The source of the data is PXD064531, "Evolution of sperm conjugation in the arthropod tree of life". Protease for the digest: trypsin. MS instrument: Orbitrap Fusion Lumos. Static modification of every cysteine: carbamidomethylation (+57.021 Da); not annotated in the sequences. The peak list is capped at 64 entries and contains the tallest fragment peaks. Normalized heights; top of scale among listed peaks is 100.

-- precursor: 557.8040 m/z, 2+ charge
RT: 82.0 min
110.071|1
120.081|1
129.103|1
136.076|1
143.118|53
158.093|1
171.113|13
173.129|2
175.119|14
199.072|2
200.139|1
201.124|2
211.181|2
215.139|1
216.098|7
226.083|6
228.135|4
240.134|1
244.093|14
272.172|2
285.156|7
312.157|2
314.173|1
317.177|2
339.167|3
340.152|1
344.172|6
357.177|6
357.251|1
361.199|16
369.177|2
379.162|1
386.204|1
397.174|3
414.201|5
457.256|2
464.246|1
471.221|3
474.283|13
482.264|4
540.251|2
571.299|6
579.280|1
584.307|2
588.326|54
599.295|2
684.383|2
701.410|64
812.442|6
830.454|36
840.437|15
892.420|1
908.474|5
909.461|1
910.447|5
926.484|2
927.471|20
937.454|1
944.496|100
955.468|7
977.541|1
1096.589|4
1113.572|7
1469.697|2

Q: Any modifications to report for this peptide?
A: No reportable modification.

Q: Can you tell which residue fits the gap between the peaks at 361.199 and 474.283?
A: Spacing 113.084 -> leucine or isoleucine (L/I), residue mass 113.084.

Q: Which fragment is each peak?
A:
| m/z | ion |
|---|---|
| 143.12 | a2 |
| 158.09 | y1-NH3 |
| 171.11 | b2 |
| 175.12 | y1 |
| 200.14 | int IN-CO |
| 216.10 | int NE-CO |
| 226.08 | int NE-H2O |
| 228.14 | int IN |
| 244.09 | int NE |
| 285.16 | b3 |
| 339.17 | int INE-H2O |
| 344.17 | y2-NH3 |
| 357.18 | int INE |
| 361.20 | y2 |
| 386.20 | a4 |
| 397.17 | b4-NH3 |
| 414.20 | b4 |
| 457.26 | y3-NH3 |
| 471.22 | int NELN |
| 474.28 | y3 |
| 571.30 | y4-NH3 |
| 588.33 | y4 |
| 684.38 | y5-NH3 |
| 701.41 | y5 |
| 812.44 | y6-H2O |
| 830.45 | y6 |
| 926.48 | y7-H2O |
| 927.47 | y7-NH3 |
| 944.50 | y7 |

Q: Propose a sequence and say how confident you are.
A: GINELNLWR
Certainty: firm

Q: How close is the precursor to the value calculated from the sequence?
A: Theory gives m/z 557.8038; the error is then +0.3 ppm.

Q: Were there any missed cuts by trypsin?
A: Missed sites: 0.

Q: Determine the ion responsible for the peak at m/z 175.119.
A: It is y1 at m/z 175.119: the last residue (R), charge 1+.

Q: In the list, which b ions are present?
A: b2, b3 and b4.